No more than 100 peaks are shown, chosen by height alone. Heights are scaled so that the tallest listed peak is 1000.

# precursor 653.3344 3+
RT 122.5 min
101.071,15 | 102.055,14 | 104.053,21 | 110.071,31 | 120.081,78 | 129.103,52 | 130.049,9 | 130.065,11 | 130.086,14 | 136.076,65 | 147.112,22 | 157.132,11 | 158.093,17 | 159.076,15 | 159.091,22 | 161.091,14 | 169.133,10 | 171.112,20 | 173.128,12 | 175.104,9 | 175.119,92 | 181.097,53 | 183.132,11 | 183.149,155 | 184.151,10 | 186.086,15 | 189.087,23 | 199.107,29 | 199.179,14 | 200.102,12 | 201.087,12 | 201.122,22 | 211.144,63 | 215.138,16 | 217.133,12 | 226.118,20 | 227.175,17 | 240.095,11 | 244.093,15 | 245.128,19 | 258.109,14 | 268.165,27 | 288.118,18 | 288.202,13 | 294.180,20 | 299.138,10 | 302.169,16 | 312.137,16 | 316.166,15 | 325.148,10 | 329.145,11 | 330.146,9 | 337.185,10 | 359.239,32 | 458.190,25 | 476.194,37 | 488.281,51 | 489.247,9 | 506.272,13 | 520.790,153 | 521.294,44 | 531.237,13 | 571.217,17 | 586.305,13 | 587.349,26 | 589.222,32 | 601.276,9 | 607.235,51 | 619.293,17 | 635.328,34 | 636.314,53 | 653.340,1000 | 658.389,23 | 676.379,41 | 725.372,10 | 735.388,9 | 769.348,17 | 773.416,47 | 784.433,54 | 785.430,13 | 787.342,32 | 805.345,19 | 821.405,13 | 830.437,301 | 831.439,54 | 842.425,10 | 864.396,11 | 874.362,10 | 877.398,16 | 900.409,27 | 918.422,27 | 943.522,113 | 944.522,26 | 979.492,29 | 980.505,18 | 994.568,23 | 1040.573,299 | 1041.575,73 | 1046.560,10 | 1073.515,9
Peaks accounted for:
- 102.055: Imm-E
- 104.053: Imm-M
- 158.093: y1-17
- 159.076: internal SA
- 161.091: a2
- 171.112: internal LG
- 175.119: y1
- 181.097: internal PT-18
- 183.149: internal IP-28
- 184.151: internal IP-28 iso1
- 189.087: b2
- 199.107: internal PT
- 201.087: internal AE
- 211.144: internal IP
- 215.138: internal TI
- 244.093: internal GS[+27.9949]A
- 258.109: b3-18
- 268.165: internal PLG
- 288.118: internal SAE
- 288.202: y2
- 294.180: y5(2+)
- 312.137: internal MPT-18
- 329.145: b4-18
- 330.146: internal MPT
- 359.239: y3
- 458.190: b5-18
- 476.194: b5
- 488.281: y4
- 520.790: y10(2+)
- 521.294: y10(2+) iso1
- 587.349: y5
- 589.222: b6-18
- 607.235: b6
- 658.389: y6
- 676.379: y13(2+)
- 773.416: y7
- 805.345: b8
- 830.437: y8
- 831.439: y8 iso1
- 900.409: b9-18
- 918.422: b9
- 943.522: y9
- 944.522: y9 iso1
- 979.492: precursor(2+)
- 1040.573: y10
- 1041.575: y10 iso1
Best match: TSSAEMPTIPLGS[+27.9949]AVEAIR - 0.90
Molecular formula: C83H140N22O30S
Monoisotopic mass: 1956.9826 Da
Explained intensity: 53%
Bonds covered: 14 of 18
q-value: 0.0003
Protein match: MICOS complex subunit Mic60 (Immt, Q8CAQ8)
Protein positions: 581-599
Protein's organism: Mus musculus
Neutral mass: 1956.981 Da

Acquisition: Sampled organism(s): Mus musculus. Sample conditions: genotype: wild type; material: heart; extract: integral membrane fraction (carbonate-extracted); time: adult. For digestion, trypsin was used.